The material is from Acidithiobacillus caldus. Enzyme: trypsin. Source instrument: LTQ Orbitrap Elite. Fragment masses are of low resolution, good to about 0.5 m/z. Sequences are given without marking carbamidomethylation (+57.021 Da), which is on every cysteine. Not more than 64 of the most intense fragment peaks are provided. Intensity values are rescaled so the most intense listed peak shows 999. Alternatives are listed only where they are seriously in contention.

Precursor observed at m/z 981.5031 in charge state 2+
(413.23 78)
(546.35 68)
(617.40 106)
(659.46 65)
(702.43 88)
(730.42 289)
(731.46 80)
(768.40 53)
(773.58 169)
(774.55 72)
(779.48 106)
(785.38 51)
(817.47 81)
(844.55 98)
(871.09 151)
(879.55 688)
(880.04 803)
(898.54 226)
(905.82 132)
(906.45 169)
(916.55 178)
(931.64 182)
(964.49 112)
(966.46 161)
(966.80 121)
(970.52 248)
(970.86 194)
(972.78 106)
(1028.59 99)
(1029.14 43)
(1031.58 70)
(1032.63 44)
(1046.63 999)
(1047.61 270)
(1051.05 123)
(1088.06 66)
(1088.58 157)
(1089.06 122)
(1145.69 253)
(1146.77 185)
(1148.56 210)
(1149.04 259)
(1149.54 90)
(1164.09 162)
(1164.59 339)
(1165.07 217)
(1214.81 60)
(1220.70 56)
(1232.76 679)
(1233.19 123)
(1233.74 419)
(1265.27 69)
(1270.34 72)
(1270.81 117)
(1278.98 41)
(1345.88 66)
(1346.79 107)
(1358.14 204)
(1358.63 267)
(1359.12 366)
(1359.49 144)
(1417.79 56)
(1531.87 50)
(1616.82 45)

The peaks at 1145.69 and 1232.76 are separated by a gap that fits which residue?
A residue mass of 87.03, that of serine (S), matches the observed gap of 87.07.

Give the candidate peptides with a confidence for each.
GFPEWLSVDSANLQATVK
Probability correct: 0.99

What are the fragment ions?
y5 at 546.35 | y6 at 659.46 | y7 at 773.58 | y8 at 844.55 | y9 at 931.64 | y10 at 1046.63 | y11 at 1145.69 | y12 at 1232.76 | y13 at 1345.88 | y14 at 1531.87 | y16(2+) at 879.55 | b5 at 617.40 | b6 at 730.42 | b7 at 817.47 | b8 at 916.55 | b9 at 1031.58 | y10-H2O at 1028.59 | y12-H2O at 1214.81 | b4-H2O at 413.23 | b8-H2O at 898.54 | a6 at 702.43 | prec-H2O(2+) at 972.78 | b6 13C at 731.46 | y7 13C at 774.55 | b9 13C at 1032.63 | y10 13C at 1047.61 | y11 13C at 1146.77

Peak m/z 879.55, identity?
Assignment for m/z 879.55: y16(2+), i.e. the last 16 residues (PEWLSVDSANLQATVK), charge 2+.

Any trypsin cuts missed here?
No site was missed.

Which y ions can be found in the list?
y5, y6, y7, y8, y9, y10, y11, y12, y13, y14 and y16.